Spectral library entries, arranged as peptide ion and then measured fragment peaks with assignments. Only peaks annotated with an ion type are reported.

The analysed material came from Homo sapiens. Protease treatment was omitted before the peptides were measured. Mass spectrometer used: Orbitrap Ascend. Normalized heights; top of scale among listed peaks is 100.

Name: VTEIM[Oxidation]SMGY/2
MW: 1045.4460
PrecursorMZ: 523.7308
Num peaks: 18
136.076 81 imm Y
173.129 25 a2
182.081 83 y1
183.113 11 b2-H2O
201.124 17 b2
239.103 100 y2
312.156 16 b3-H2O
330.165 11 b3
366.116 7 int(M[Oxidation]SM)
370.144 9 y3
415.255 7 a4
443.250 9 b4
457.176 10 y4
491.218 12 int(TEIM[Oxidation])
590.287 15 b5
659.307 19 b6-H2O
677.318 18 b6
865.382 16 b8
Estimated confidence: 99%

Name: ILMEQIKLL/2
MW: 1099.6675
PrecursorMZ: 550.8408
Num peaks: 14
132.102 8 y1
199.181 100 a2
227.175 52 b2
245.186 6 y2
358.217 8 b3
373.280 9 y3
389.149 12 int(MEQ)
486.368 5 y4
502.233 6 int(LMEQ)
614.429 5 y5
615.319 5 b5
856.491 5 b7
874.510 29 y7
987.589 9 y8
Estimated confidence: 99%

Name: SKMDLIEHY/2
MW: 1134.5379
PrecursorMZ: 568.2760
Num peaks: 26
110.071 12 imm H
136.076 16 imm Y
182.081 11 y1
198.124 9 b2-H2O
199.108 3 b2-NH3
216.134 29 b2
249.098 4 int(EH-H2O)
267.109 4 int(EH)
301.130 3 y2-H2O
319.140 27 y2
329.164 5 b3-H2O
347.175 7 b3
360.159 3 int(MDL)
430.173 5 y3-H2O
448.184 12 y3
462.202 5 b4
561.264 10 y4
674.350 13 y5
688.373 4 b6
789.373 30 y6
817.413 7 b7
902.411 4 y7-H2O
920.419 97 y7
954.473 19 b8
1048.514 16 y8
1135.545 100 precursor
Estimated confidence: 99%